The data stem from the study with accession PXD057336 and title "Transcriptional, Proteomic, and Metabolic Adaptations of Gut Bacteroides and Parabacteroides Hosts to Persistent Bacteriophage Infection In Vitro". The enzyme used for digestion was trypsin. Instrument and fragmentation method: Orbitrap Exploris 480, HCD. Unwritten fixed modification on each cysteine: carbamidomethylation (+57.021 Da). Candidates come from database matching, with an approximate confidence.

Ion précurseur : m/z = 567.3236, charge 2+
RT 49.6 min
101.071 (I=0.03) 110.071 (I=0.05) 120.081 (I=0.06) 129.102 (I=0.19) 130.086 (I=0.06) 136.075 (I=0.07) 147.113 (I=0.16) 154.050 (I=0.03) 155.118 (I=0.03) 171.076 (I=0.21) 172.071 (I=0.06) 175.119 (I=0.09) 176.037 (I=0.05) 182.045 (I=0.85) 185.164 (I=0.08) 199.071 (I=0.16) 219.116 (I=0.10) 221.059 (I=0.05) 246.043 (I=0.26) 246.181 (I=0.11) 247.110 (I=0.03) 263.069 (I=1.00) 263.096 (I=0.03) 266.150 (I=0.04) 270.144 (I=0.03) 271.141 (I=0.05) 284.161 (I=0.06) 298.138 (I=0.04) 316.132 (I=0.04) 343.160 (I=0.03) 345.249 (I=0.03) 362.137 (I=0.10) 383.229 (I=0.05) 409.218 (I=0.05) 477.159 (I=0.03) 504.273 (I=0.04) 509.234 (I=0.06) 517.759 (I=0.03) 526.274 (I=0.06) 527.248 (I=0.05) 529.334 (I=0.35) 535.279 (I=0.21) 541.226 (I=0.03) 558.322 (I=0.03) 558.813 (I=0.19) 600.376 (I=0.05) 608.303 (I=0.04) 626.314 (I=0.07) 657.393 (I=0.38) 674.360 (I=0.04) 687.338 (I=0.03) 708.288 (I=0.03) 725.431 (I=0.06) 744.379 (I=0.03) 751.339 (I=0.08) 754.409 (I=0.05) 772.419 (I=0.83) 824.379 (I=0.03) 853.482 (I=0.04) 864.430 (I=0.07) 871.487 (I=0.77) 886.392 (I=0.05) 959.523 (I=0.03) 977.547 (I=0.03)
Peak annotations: 175.119 y1; 409.218 y3; 977.547 y8; 725.431 b6; 959.523 b8; 558.322 p-H2O²⁺; 558.813 p-NH3²⁺; 101.071 Imm-Q; 120.081 Imm-F
Hits: {"RLQVVESFR": "high"}
Chemical formula: C50H84N16O14; Calculated monoisotopic mass: 1132.6353 Da; Error: -2.3 ppm; Intensity explained: 7%; Measured neutral mass: 1132.633 Da
Likely also present: DM(+15.99)VDGAPSVVK (2+, m/z 567.28): 147.113 y1; 246.181 y2; 263.069 b2; 345.249 y3; 362.137 b3; 529.334 y5; 600.376 y6; 657.393 y7; 772.419 y8; 871.487 y9